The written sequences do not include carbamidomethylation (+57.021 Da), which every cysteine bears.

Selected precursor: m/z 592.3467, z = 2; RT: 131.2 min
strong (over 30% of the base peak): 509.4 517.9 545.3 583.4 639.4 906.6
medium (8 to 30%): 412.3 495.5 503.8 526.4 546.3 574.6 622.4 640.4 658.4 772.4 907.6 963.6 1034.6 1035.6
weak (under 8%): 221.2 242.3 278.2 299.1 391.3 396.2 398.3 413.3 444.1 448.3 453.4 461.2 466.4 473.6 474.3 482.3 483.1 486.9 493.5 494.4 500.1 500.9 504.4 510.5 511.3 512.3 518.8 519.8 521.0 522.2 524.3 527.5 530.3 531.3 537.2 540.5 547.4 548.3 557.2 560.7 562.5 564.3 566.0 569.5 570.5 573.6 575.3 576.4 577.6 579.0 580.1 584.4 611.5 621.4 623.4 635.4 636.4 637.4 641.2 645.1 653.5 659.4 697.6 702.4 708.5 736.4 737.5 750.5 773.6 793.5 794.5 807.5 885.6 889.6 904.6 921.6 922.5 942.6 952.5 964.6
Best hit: KLGINLPGLGAM
Certainty: secure, 99%
Mods: none
Explained intensity: 78%
Bond coverage: 10 of 11
Observed mass: 1182.679 Da
Peak annotations: 221.2 = y2 | 278.2 = y3 | 448.3 = y5 | 545.3 = y6 | 658.4 = y7 | 772.4 = y8 | 942.6 = y10 | 299.1 = b3 | 412.3 = b4 | 526.4 = b5 | 639.4 = b6 | 793.5 = b8 | 906.6 = b9 | 963.6 = b10 | 1034.6 = b11 | 517.9 = b11++ | 509.4 = b5-NH3 | 622.4 = b6-NH3 | 889.6 = b9-NH3 | 583.4 = p-H2O++ | 413.3 = b4 isotope | 510.5 = b5-NH3 isotope | 527.5 = b5 isotope | 546.3 = y6 isotope | 623.4 = b6-NH3 isotope | 640.4 = b6 isotope | 659.4 = y7 isotope | 773.6 = y8 isotope | 794.5 = b8 isotope | 907.6 = b9 isotope | 964.6 = b10 isotope | 1035.6 = b11 isotope

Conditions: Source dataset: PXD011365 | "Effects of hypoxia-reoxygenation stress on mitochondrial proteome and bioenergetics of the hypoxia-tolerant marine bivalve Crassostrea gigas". Material from Magallana gigas was analysed. The sample: material: gill mitochondria; extract: phosphoprotein-enriched mitochondrial proteins. The digesting enzyme was trypsin. Precursors were fragmented using CID. Expect fragment mass errors of up to 0.5 m/z.